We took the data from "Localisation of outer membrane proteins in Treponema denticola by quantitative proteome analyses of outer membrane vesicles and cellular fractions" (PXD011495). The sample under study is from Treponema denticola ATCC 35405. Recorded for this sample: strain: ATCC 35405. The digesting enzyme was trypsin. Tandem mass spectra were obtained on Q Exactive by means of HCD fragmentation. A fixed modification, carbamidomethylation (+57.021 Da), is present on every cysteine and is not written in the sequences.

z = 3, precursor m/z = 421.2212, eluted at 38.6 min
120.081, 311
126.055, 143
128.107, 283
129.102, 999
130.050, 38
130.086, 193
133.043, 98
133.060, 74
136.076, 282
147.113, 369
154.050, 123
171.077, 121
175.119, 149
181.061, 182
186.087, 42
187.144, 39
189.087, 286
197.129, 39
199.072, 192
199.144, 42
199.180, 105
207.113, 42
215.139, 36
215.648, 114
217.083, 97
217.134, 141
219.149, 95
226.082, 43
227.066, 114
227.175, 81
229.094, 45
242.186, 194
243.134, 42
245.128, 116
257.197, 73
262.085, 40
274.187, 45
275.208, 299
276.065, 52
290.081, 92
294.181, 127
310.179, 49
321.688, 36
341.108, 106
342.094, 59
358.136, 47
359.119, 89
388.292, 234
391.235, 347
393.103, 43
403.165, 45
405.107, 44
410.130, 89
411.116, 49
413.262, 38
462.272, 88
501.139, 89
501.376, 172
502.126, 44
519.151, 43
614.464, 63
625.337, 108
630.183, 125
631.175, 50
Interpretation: QDDCELILKK - very high
Molecular formula: C53H92N14O19S
Calculated mass: 1260.6384 Da
Precursor mass error: +2.7 ppm
Cleavages seen: 7 of 9
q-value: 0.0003
Protein match: Biotin carboxyl carrier protein of acetyl-CoA carboxylase (accB, Q73Q52)
Position in protein: 25-34
Organism: Treponema denticola
Measured neutral mass: 1260.642 Da
Order not shown by the fragments: Q1-D3
Annotation:
120.081, 311 "unassigned"
126.055, 143 "unassigned"
128.107, 283 "unassigned"
129.102, 999 "y1-H2O"
130.050, 38 "unassigned"
130.086, 193 "y1-NH3"
133.043, 98 "imm(C(cam))"
133.060, 74 "unassigned"
136.076, 282 "unassigned"
147.113, 369 "y1"
154.050, 123 "unassigned"
171.077, 121 "unassigned"
175.119, 149 "unassigned"
181.061, 182 "unassigned"
186.087, 42 "unassigned"
187.144, 39 "unassigned"
189.087, 286 "unassigned"
197.129, 39 "unassigned"
199.072, 192 "unassigned"
199.144, 42 "unassigned"
199.180, 105 "unassigned"
207.113, 42 "unassigned"
215.139, 36 "unassigned"
215.648, 114 "unassigned"
217.083, 97 "unassigned"
217.134, 141 "unassigned"
219.149, 95 "unassigned"
226.082, 43 "b2-H2O"
227.066, 114 "b2-NH3"
227.175, 81 "unassigned"
229.094, 45 "unassigned"
242.186, 194 "unassigned"
243.134, 42 "unassigned"
245.128, 116 "unassigned"
257.197, 73 "y2-H2O"
262.085, 40 "unassigned"
274.187, 45 "unassigned"
275.208, 299 "y2"
276.065, 52 "unassigned"
290.081, 92 "unassigned"
294.181, 127 "unassigned"
310.179, 49 "unassigned"
321.688, 36 "unassigned"
341.108, 106 "b3-H2O"
342.094, 59 "b3-NH3"
358.136, 47 "unassigned"
359.119, 89 "b3"
388.292, 234 "y3"
391.235, 347 "unassigned"
393.103, 43 "unassigned"
403.165, 45 "CEL internal"
405.107, 44 "DCE internal"
410.130, 89 "unassigned"
411.116, 49 "unassigned"
413.262, 38 "unassigned"
462.272, 88 "unassigned"
501.139, 89 "b4-H2O"
501.376, 172 "y4"
502.126, 44 "b4-NH3"
519.151, 43 "b4"
614.464, 63 "y5"
625.337, 108 "unassigned"
630.183, 125 "b5-H2O"
631.175, 50 "unassigned"